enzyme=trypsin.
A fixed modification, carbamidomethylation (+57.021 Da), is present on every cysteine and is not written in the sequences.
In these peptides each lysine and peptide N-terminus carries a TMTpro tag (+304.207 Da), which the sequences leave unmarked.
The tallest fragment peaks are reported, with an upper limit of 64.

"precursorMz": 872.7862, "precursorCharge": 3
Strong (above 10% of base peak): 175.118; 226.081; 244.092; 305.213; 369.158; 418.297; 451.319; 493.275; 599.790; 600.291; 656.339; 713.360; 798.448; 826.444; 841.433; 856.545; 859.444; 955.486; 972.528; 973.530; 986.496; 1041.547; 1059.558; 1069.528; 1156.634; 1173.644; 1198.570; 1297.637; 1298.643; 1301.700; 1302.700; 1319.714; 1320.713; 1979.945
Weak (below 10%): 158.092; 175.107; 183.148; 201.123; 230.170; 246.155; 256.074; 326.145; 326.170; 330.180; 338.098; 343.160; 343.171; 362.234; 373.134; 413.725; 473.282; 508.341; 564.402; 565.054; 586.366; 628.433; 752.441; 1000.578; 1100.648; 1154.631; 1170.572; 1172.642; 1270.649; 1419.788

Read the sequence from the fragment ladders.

A precursor at m/z 872.7862 with charge 3+ means a neutral mass of 2615.337 Da.

With water plus a proton (19.018) as the starting point, the y ladder from the C-terminus reads:
y1 175.118: +156.100 = R
y2 246.155: +71.037 = A
y4 473.282: +227.127 = a gap that may be A + R, or L/I + N, or Q + V (this step gives no order)
y5 586.366: +113.084 = L/I
y? 859.444: +273.078 = a gap, left open
y? 972.528: +113.084 = L/I
y? 1059.558: +87.030 = S
y? 1172.642: +113.084 = L/I
y? 1319.714: +147.072 = F
Interval from the last y ion to the full peptide (MH+): 1296.63 = a gap, left open

b ladder from the N-terminus, baseline proton = 1.007:
b1 362.234: +361.227 = G with the terminal +304.21
b2 493.275: +131.041 = M
b3 656.339: +163.064 = Y
b4 713.360: +57.021 = G
b5 826.444: +113.084 = L/I
b6 955.486: +129.042 = E
b7 1069.528: +114.042 = N
b8 1198.570: +129.042 = E
b9 1297.637: +99.067 = V

Putting the steps together: GMYGLENEVFLSL[273.078]L[227.127]AR. This is not a full sequence. I and L are not distinguished.

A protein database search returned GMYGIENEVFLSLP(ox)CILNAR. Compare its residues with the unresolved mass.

273.078: P(ox)C(cam), 273.078 by calculation
227.127: LN, 227.127 by calculation
Peptide mass: 2615.341 Da (calculated).

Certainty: 90%
Identified fragments:
158.092: y1-NH3
175.118: y1
201.123: LS internal
226.081: EN-H2O internal
244.092: EN internal
246.155: y2
305.213: intact tag
343.160: NEV internal
343.171: y3-NH3
362.234: b1
373.134: ENE internal
473.282: y4
493.275: b2
586.366: y5
656.339: b3
713.360: b4
798.448: a5
826.444: b5
859.444: y7
955.486: b6
972.528: y8
973.530: y8 iso1
1041.547: y9-H2O
1059.558: y9
1069.528: b7
1154.631: y10-H2O
1170.572: a8
1172.642: y10
1173.644: y10 iso1
1198.570: b8
1297.637: b9
1298.643: b9 iso1
1301.700: y11-H2O
1302.700: y11-H2O iso1
1319.714: y11
1320.713: y11 iso1